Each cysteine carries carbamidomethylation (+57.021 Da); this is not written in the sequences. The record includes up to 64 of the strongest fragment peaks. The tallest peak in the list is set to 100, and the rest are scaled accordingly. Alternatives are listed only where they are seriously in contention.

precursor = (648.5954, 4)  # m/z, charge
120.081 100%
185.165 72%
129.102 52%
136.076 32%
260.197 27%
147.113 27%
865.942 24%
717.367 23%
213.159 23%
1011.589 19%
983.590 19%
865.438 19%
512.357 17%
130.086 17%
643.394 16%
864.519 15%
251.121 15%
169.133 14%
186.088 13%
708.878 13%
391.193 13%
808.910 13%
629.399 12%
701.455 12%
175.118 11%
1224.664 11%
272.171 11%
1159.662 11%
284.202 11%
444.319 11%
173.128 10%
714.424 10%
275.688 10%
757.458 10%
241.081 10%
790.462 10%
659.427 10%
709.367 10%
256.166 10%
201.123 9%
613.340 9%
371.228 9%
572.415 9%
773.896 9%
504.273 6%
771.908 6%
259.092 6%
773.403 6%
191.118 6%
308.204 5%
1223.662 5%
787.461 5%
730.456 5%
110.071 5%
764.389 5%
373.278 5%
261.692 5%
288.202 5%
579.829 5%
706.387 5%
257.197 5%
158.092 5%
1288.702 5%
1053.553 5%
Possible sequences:
1. KKAALMFANAEEEFFYEKAILK (99%)
PTMs: none
Formula: C122H187N27O33S
Error: +0.8 ppm
Intensity explained: 56%
From protein: BRCA2 and CDKN1A-interacting protein (BCCIP, Q9P287)
Position in protein: 242-263
Taxon: Homo sapiens
Stretches of unproven order: A3-L5
Peak annotations: Imm-F = 120.081, b2++ = 129.102, y1-NH3 = 130.086, Imm-Y = 136.076, y1 = 147.113, internal AN-CO = 158.092, internal AN = 186.088, internal EE-H2O = 241.081, internal AAL = 256.166, b2 = 257.197, internal EE = 259.092, y2 = 260.197, y3 = 373.278, y4 = 444.319, b5 = 512.357, y5 = 572.415, y9++ = 579.829, b6 = 643.394, y6 = 701.455, y11++ = 708.878, b13++ = 717.367, y12-H2O++ = 764.389, y12++ = 773.403, b7 = 790.462, y13++ = 808.910, y7 = 864.519, y14++ = 865.942, y8 = 1011.589

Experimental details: Sample species: Homo sapiens. Protease for the digest: trypsin. Frag. method: HCD.